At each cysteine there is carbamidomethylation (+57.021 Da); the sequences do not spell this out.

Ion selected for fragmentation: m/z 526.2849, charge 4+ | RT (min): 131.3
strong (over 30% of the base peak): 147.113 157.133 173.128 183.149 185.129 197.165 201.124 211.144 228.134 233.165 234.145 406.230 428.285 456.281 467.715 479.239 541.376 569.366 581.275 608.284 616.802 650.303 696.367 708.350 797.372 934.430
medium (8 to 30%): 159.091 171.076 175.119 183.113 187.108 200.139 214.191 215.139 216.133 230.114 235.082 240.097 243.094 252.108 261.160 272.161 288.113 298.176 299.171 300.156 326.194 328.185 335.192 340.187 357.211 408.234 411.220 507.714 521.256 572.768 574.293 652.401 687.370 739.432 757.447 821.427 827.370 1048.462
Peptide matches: {"KIDVLTSIALNHFEDATSK": "99%"}
Modified residues: none
Elemental formula: C93H152N24O31
Explained intensity: 70%
Organism: Caenorhabditis elegans
Observed mass: 2101.110 Da
Residues whose order the peaks leave open: K1-D3, T6-S7
Fragment annotation: 147.113 (y(1)); 157.133 (int IA-CO); 159.091 (y(3)-H2O++); 173.128 (int SI-CO); 183.113 (int SI-H2O); 185.129 (int IA); 200.139 (int LN-CO); 201.124 (int SI); 214.191 (a(2)); 215.139 (int LT); 216.133 (y(2)-H2O); 228.134 (int LN); 234.145 (y(2)); 252.108 (int NH); 272.161 (int SIA); 299.171 (int ALN); 328.185 (int IDV); 335.192 (y(3)); 340.187 (b(3)-NH3); 357.211 (b(3)); 406.230 (y(4)); 428.285 (a(4)); 456.281 (b(4)); 467.715 (y(8)++); 521.256 (y(5)); 569.366 (b(5)); 572.768 (y(10)-NH3++); 581.275 (y(10)++); 608.284 (y(11)-NH3++); 616.802 (y(11)++); 650.303 (y(6)); 652.401 (b(6)-H2O); 708.350 (y(13)-NH3++); 739.432 (b(7)-H2O); 757.447 (b(7)); 797.372 (y(7)); 934.430 (y(8)); 1048.462 (y(9))

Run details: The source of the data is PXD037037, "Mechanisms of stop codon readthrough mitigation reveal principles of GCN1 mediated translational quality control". Organisms in this study: Caenorhabditis elegans and Homo sapiens. Protease used: trypsin. How were the spectra acquired? On Q Exactive HF, using HCD.